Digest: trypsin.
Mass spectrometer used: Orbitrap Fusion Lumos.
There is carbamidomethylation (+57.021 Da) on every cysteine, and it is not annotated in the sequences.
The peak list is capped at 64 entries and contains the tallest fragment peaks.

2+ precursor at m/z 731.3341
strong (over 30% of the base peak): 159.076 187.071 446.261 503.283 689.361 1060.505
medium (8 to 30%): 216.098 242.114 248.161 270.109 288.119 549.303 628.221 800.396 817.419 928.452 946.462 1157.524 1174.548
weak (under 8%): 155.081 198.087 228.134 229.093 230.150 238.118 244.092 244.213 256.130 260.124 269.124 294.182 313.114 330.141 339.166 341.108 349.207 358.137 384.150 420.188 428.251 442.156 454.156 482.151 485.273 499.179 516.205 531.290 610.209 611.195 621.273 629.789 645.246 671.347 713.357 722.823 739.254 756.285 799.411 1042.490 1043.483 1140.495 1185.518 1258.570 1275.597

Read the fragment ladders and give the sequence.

Given a precursor m/z of 731.3341 and a charge of 2+, the neutral mass equals 1460.654 Da.

y ladder, read from the C-terminal end, beginning with water plus a proton (19.018):
y2 248.161: +229.143 = a gap consistent with K + T
y3 349.207: +101.046 = T
y4 446.261: +97.054 = P
y5 503.283: +57.022 = G
y6 689.361: +186.078 = W
y7 817.419: +128.058 = Q
y8 946.462: +129.043 = E
y9 1060.505: +114.043 = N
y10 1174.548: +114.043 = N
y11 1275.597: +101.049 = T
What remains between the final y ion and the whole peptide (MH+)? 186.06 = a gap consistent with W, or A + D, or E + G

From a start of one proton (1.007), the b ions read from the N-terminal end:
b 187.071: +186.064 = a gap consistent with W, or A + D, or E + G
b 288.119: +101.048 = T
b 516.205: +228.086 = a gap consistent with M + P, or N + N
b 645.246: +129.041 = E

The steps fix {186.064}TNNEQWGPT{229.143}, where a mass stands for residues that they leave open.

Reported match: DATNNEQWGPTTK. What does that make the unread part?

186.064: DA, 186.064 by calculation
229.143: TK, 229.143 by calculation
Total: 1460.653 Da calculated, 1460.654 Da from the precursor.

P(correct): 0.99
Fragment matches:
internal-GP 155.081
a2 159.076
b2 187.071
internal-TN-H2O 198.087
internal-TN 216.098
internal-NN 229.093
y2-H2O 230.150
internal-GPT-H2O 238.118
internal-NE 244.092
y2 248.161
internal-GPT 256.130
a3 260.124
b3-H2O 270.109
b3 288.119
internal-TNN 330.141
y3 349.207
internal-NNE 358.137
b4-H2O 384.150
y4-H2O 428.251
y4 446.261
y5-H2O 485.273
b5-NH3 499.179
y5 503.283
b5 516.205
b6-NH3 628.221
y11-NH3²⁺ 629.789
b6 645.246
y6-H2O 671.347
y6 689.361
parent-NH3²⁺ 722.823
b7-NH3 756.285
y7-H2O 799.411
y7-NH3 800.396
y7 817.419
y8-H2O 928.452
y8 946.462
y9-H2O 1042.490
y9-NH3 1043.483
y9 1060.505
y10-NH3 1157.524
y10 1174.548
y11-NH3 1258.570
y11 1275.597